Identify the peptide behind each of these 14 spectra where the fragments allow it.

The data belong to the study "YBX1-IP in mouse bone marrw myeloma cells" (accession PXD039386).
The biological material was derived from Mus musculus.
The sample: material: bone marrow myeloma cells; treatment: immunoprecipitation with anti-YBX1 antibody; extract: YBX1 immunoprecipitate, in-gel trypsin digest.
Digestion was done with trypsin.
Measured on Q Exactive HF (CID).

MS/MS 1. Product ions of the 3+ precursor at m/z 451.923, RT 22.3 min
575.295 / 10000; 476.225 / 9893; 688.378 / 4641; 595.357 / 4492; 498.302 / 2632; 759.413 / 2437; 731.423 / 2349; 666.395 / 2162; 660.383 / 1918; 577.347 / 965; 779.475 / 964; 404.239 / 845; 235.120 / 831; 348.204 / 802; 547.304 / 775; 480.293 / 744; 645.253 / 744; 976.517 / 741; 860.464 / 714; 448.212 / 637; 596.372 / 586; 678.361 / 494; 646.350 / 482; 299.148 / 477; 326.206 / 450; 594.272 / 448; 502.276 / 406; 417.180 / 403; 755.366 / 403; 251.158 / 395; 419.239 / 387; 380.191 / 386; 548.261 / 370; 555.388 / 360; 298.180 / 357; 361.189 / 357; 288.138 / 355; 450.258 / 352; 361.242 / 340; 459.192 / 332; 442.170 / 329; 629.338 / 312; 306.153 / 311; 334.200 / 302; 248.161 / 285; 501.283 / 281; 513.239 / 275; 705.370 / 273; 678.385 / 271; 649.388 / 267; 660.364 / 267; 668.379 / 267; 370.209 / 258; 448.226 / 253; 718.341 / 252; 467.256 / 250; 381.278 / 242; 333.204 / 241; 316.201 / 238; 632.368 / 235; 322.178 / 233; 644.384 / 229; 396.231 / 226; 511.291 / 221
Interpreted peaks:
mz,ion
248.161,y2
361.242,y3
498.302,y4
595.357,y5
298.180,y5++
666.395,y6
779.475,y7
476.225,b3
575.295,b4
688.378,b5
759.413,b6
480.293,y4-H2O
577.347,y5-H2O
459.192,b3-NH3
333.204,a2
448.226,a3
660.383,a5
731.423,a6
235.120,internal PH
306.153,internal APH
348.204,internal PHL
419.239,internal LAPH
Peptide call: (cam)-RFDVLAPHLTK (toss-up, 55%); RFD(cam)VLAPHLTK (long shot, 15%); none of these (long shot, 30%)

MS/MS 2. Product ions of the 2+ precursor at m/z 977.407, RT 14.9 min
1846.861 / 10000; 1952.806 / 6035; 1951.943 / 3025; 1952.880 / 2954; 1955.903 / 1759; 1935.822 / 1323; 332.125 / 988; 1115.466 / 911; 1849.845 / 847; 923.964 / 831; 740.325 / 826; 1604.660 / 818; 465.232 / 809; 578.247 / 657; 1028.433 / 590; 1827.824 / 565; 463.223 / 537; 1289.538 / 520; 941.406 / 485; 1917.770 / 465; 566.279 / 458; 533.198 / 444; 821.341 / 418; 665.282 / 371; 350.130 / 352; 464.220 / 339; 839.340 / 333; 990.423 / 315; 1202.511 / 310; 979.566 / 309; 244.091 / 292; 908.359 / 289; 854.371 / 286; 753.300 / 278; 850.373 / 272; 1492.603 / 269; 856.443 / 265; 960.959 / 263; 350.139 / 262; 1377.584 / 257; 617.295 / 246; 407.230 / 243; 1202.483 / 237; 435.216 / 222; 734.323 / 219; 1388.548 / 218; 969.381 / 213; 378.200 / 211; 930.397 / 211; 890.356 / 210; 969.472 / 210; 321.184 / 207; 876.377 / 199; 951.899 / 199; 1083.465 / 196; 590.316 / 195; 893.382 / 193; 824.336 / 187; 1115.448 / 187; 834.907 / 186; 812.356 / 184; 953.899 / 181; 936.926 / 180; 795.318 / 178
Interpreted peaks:
mz,ion
378.200,y4
465.232,y5
566.279,y6
740.325,y7
854.371,y8
941.406,y9
1028.433,y10
1115.466,y11
1202.483,y12
1289.538,y13
1604.660,y16
876.377,y17++
350.139,b3
463.223,b4
578.247,b5
665.282,b6
839.340,b8
1388.548,b13
332.125,b3-H2O
821.341,b8-H2O
908.359,b9-H2O
Peptide call: DSFIDSSSSSSNC(pam)TSGSSK (very likely, 90%)

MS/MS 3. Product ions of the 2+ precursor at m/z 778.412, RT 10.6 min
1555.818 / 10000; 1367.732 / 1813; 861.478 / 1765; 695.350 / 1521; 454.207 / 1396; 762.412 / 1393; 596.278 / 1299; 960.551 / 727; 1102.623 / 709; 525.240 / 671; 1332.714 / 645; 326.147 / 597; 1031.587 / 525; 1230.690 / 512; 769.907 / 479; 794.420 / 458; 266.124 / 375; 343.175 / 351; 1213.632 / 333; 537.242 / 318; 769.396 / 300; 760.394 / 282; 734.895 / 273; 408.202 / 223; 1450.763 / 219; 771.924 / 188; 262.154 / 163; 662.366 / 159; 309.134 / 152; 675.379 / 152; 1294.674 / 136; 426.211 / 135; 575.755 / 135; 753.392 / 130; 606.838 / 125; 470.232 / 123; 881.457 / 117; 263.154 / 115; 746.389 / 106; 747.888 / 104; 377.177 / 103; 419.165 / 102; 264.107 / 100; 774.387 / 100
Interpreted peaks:
mz,ion
262.154,y2
377.177,y3
675.379,y5
762.412,y6
861.478,y7
960.551,y8
1031.587,y9
1102.623,y10
1230.690,y11
1367.732,y12
734.895,y13++
326.147,b3
454.207,b4
525.240,b5
596.278,b6
695.350,b7
794.420,b8
881.457,b9
1294.674,b12
1213.632,y11-NH3
606.838,y11-H2O++
1450.763,y13-H2O
426.211,a4
769.396,precursor-H2O++
769.907,precursor-NH3++
1555.818,precursor
266.124,internal HQ
408.202,internal HQAA
Peptide call: STHQAAVVSK(cam)IDSR (likely, 70%); none of these (long shot, 30%)

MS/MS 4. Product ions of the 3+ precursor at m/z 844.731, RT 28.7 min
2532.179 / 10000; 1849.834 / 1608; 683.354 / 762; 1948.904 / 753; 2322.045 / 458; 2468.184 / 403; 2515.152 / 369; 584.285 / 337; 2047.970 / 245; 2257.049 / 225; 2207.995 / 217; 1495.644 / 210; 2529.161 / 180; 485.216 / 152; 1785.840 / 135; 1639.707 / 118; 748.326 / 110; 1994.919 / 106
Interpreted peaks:
mz,ion
1495.644,y13
748.326,y13++
1639.707,y15
1849.834,y17
1948.904,y18
2047.970,y19
2207.995,y20
2322.045,y21
485.216,b4
584.285,b5
683.354,b6
1785.840,y17-CH4SO
2532.179,precursor
Peptide call: PLNC(cam)VVPLGSPLNHGC(cam)GTM(ox)YSSR (very likely, 85%); none of these (long shot, 15%)

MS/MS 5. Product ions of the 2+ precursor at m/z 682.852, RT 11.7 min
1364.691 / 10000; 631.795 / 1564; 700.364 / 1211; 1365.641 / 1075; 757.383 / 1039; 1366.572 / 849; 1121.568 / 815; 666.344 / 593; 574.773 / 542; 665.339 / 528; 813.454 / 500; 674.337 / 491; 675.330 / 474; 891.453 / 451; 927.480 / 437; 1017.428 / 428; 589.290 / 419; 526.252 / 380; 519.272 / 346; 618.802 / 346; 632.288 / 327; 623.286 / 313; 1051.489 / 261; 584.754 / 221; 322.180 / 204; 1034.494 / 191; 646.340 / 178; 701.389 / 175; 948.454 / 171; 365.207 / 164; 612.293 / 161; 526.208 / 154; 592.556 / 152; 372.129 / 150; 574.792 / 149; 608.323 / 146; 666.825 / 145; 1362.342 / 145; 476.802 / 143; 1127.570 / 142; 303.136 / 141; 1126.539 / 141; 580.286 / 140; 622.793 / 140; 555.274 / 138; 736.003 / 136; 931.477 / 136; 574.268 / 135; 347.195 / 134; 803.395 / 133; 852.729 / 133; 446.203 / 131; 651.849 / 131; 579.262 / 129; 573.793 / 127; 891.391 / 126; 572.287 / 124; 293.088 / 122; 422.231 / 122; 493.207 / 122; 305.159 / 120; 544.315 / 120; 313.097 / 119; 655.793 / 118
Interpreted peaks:
mz,ion
700.364,y6
813.454,y7
927.480,y8
1121.568,y9
618.802,y10++
665.339,b5
948.454,b8
674.337,precursor-NH3++
1364.691,precursor
Peptide call: KDH(cam)NIPGELER (likely, 75%); none of these (long shot, 25%)

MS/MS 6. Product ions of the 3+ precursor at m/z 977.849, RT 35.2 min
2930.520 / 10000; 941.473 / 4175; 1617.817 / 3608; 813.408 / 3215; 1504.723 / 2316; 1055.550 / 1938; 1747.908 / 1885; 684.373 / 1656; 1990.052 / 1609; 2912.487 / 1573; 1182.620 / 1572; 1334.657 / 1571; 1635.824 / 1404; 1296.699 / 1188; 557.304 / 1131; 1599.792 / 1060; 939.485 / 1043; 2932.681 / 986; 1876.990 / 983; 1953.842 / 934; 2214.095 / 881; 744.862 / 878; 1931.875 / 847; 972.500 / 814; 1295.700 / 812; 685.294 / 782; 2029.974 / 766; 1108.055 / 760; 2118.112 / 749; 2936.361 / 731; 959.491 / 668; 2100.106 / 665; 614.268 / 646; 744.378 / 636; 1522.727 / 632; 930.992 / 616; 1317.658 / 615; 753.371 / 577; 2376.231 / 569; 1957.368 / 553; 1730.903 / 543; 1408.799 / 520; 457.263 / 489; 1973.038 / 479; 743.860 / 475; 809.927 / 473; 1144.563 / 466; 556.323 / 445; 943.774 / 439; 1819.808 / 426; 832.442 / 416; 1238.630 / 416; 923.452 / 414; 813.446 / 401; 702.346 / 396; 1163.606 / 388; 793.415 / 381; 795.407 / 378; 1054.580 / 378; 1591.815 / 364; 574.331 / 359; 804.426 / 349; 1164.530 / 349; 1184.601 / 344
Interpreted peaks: -
Peptide call: unidentified

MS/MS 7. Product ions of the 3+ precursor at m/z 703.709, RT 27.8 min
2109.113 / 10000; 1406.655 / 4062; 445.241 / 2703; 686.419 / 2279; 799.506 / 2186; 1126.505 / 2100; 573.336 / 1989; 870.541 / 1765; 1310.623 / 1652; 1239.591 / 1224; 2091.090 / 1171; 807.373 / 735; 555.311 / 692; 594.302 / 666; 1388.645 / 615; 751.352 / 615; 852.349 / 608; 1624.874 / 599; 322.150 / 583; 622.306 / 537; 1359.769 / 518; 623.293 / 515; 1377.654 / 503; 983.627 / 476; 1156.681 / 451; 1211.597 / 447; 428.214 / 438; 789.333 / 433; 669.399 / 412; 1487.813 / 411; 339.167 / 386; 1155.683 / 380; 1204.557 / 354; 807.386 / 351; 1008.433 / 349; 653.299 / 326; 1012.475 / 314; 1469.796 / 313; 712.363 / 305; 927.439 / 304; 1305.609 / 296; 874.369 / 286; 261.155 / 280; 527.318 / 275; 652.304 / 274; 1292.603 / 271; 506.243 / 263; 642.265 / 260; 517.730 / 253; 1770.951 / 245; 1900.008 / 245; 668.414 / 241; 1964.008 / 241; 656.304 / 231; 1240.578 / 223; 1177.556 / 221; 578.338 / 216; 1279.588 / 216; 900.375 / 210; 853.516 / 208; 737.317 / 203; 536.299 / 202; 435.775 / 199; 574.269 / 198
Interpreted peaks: -
Peptide call: unidentified

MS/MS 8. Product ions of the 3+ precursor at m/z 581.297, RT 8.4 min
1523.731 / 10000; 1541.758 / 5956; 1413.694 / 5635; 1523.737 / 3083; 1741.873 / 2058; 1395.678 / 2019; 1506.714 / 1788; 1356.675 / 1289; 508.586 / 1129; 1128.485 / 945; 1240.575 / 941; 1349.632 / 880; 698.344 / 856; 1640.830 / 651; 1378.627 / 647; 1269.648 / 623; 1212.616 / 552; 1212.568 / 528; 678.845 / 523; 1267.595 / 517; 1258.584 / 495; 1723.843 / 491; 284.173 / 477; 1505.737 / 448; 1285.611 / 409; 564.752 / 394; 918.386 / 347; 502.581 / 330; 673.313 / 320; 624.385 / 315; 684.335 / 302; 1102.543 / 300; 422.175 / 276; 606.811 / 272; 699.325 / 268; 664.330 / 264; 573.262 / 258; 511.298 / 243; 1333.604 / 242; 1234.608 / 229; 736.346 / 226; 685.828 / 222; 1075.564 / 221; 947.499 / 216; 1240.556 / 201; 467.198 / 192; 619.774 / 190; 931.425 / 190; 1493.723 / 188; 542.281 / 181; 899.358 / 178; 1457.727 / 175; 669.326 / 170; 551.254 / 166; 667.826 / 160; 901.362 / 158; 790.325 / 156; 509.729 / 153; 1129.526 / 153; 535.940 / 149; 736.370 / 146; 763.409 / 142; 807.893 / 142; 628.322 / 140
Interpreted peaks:
mz,ion
284.173,y2
511.298,y4
624.385,y5
947.499,y7
1075.564,y8
1212.616,y9
606.811,y9++
1269.648,y10
1356.675,y11
678.845,y11++
1413.694,y12
1541.758,y13
1640.830,y14
673.313,b12++
1395.678,y12-H2O
698.344,y12-H2O++
1523.737,y13-H2O
1741.873,precursor
551.254,internal EH(cam)IN
Peptide call: TVQGSGHQEH(cam)INIHK (toss-up, 60%); TVQGSGHQE(cam)HINIHK (long shot, 15%); none of these (long shot, 25%)

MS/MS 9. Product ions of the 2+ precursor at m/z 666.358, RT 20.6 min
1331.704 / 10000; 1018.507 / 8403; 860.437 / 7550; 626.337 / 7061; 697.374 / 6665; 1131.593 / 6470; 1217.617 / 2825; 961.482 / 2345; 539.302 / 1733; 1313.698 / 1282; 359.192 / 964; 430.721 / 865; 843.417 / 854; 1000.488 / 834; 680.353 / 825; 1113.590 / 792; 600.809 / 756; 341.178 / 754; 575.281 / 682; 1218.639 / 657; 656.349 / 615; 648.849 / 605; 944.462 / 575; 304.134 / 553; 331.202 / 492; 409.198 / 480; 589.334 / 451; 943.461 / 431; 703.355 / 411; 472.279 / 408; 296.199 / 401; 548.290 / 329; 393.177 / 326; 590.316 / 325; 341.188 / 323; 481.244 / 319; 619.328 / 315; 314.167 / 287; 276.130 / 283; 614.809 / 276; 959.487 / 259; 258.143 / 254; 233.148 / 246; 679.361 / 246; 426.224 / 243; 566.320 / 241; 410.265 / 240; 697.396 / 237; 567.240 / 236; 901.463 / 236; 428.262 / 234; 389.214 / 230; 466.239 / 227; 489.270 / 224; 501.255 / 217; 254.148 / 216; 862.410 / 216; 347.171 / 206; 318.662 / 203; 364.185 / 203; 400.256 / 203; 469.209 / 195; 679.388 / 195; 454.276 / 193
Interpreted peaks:
mz,ion
426.224,y3
539.302,y4
626.337,y5
697.374,y6
860.437,y7
430.721,y7++
961.482,y8
481.244,y8++
1018.507,y9
1131.593,y10
1218.639,y11
472.279,b5
409.198,y3-NH3
679.361,y6-H2O
680.353,y6-NH3
843.417,y7-NH3
943.461,y8-H2O
944.462,y8-NH3
1000.488,y9-H2O
1113.590,y10-H2O
600.809,y11-H2O++
296.199,b3-H2O
1331.704,precursor
258.143,internal SLG
359.192,internal SLGT
393.177,internal GTYA
466.239,internal ASLH(cam)
Peptide call: LSLGTYASLH(cam)GR (likely, 70%); none of these (long shot, 30%)

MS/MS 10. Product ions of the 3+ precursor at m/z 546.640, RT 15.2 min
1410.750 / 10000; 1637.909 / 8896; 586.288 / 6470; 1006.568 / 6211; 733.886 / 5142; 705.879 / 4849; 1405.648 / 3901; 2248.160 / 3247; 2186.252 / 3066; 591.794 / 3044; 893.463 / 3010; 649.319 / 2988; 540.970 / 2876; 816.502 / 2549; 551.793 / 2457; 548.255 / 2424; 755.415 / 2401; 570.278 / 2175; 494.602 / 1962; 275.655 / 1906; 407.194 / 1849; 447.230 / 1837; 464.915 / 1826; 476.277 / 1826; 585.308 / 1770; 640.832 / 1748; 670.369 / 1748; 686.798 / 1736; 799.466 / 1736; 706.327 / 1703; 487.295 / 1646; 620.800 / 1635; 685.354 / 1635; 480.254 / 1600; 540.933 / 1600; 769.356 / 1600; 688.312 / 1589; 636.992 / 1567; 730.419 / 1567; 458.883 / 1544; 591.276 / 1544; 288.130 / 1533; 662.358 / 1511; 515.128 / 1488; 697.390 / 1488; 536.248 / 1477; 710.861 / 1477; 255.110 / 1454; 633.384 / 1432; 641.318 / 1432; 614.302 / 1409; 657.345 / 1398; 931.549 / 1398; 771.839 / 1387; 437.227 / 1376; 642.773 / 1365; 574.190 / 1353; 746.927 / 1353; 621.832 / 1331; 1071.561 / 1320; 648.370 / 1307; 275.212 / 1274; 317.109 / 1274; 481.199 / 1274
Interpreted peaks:
mz,ion
586.288,y5
685.354,y6
893.463,y8
447.230,y8++
585.308,y10++
1410.750,y12
705.879,y12++
755.415,y13++
816.502,b7
640.832,y11-NH3++
799.466,b7-NH3
540.970,precursor-NH3+++
1637.909,precursor
Peptide call: KVIQYLAHVASSH(cam)K (toss-up, 60%); none of these (toss-up, 40%)

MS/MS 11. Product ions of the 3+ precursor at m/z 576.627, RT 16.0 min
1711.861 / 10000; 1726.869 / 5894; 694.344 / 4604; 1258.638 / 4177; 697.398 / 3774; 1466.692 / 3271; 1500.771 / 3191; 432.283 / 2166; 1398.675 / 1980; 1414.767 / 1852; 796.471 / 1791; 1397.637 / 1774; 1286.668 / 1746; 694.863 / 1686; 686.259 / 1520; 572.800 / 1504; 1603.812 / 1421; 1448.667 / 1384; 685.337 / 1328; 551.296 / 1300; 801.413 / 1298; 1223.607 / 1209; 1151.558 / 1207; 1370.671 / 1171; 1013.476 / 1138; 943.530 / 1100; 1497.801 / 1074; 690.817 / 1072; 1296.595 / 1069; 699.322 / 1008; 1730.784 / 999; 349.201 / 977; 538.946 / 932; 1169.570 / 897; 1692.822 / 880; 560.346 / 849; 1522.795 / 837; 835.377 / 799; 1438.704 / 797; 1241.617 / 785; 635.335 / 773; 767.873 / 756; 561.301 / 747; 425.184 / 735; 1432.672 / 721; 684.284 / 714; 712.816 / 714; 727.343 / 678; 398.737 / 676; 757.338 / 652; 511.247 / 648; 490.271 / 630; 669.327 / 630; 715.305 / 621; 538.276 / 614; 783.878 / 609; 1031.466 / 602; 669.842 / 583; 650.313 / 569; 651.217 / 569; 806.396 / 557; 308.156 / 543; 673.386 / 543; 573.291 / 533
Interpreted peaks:
mz,ion
432.283,y4
560.346,y5
697.398,y6
349.201,y6++
796.471,y7
398.737,y7++
943.530,y8
1286.668,y11
1414.767,y12
686.259,b6
1031.466,b9
1296.595,b11
1397.637,b12
699.322,b12++
635.335,y11-NH3++
1497.801,y13-H2O
1013.476,b9-H2O
690.817,b12-NH3++
Peptide call: N(-nh3)DTKEDVFVHQTAIK (likely, 70%); none of these (long shot, 30%)

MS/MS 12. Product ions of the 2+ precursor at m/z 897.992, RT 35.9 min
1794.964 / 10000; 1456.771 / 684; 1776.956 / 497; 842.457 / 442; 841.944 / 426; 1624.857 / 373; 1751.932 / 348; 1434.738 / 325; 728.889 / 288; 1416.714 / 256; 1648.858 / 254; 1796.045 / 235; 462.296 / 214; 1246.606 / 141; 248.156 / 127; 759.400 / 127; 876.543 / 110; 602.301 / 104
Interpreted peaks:
mz,ion
462.296,y4
876.543,y8
1456.771,y14
728.889,y14++
1624.857,y16
1434.738,b15
1648.858,b17
1416.714,b15-H2O
1794.964,precursor
Peptide call: IGPAPAFAGDTISLTITK + a sodium ion in place of a proton (+21.982 Da) (site open) (toss-up, 40%); none of these (toss-up, 60%)

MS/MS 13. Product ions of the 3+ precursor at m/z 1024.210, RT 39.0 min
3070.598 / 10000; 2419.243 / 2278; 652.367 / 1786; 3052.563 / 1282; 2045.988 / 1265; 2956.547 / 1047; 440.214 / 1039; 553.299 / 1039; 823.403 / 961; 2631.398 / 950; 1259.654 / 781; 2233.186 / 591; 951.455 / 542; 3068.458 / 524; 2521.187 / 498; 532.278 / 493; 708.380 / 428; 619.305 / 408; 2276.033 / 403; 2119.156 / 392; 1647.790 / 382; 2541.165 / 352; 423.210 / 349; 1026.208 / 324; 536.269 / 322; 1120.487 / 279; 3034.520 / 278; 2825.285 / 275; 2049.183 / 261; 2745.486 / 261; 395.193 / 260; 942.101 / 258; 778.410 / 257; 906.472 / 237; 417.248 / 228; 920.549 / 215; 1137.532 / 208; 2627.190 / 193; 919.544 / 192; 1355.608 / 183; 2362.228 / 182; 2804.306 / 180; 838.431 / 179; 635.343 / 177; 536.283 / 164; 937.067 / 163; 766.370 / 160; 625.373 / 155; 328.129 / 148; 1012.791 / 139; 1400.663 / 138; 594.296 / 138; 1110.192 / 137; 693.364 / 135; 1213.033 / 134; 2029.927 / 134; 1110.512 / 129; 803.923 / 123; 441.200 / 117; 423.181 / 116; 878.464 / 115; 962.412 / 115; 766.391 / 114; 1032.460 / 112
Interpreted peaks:
mz,ion
919.544,y8
2119.156,y18
2233.186,y19
2362.228,y20
1259.654,y22++
2631.398,y23
2956.547,y26
440.214,b4
553.299,b5
652.367,b6
838.431,b8
2419.243,b22
423.181,b4-NH3
536.269,b5-NH3
635.343,b6-NH3
3070.598,precursor
920.549,y8 isotope
Peptide call: NPDILVGENDLTALSYLH(cam)EPAVLHNLR (long shot, 20%); NPDILVGEND(cam)LTALSYLHEPAVLHNLR (long shot, 10%); NPDILVGENDLTALSYLHE(cam)PAVLHNLR (long shot, 5%); none of these (likely, 65%)

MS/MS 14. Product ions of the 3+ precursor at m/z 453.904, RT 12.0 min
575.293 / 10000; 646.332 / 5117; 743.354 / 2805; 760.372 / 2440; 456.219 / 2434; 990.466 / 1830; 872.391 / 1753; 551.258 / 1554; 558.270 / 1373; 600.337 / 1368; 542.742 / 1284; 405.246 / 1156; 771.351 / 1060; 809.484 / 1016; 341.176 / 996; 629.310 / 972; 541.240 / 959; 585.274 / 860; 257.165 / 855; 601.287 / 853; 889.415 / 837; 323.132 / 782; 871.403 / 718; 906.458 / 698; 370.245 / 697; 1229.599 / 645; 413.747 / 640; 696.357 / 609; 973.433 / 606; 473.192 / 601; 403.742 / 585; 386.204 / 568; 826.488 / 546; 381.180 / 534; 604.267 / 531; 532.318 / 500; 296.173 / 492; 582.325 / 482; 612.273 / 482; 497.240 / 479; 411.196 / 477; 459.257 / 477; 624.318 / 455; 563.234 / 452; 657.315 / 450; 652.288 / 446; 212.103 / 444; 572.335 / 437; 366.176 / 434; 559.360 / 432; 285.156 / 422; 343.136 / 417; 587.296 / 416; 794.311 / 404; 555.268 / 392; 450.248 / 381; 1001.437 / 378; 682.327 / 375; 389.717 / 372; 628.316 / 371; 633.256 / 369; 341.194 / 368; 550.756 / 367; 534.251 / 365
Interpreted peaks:
mz,ion
341.194,y3
575.293,y5
646.332,y6
760.372,y7
889.415,y8
990.466,y9
370.245,b3
600.337,b5
411.196,y4-NH3
558.270,y5-NH3
628.316,y6-H2O
629.310,y6-NH3
743.354,y7-NH3
871.403,y8-H2O
872.391,y8-NH3
973.433,y9-NH3
550.756,y10-H2O++
551.258,y10-NH3++
1229.599,y11-NH3
582.325,b5-H2O
Peptide call: LKQTENAFSPS(-h2o)R (long shot, 25%); LKQTENAFS(-h2o)PSR (long shot, 10%); none of these (likely, 65%)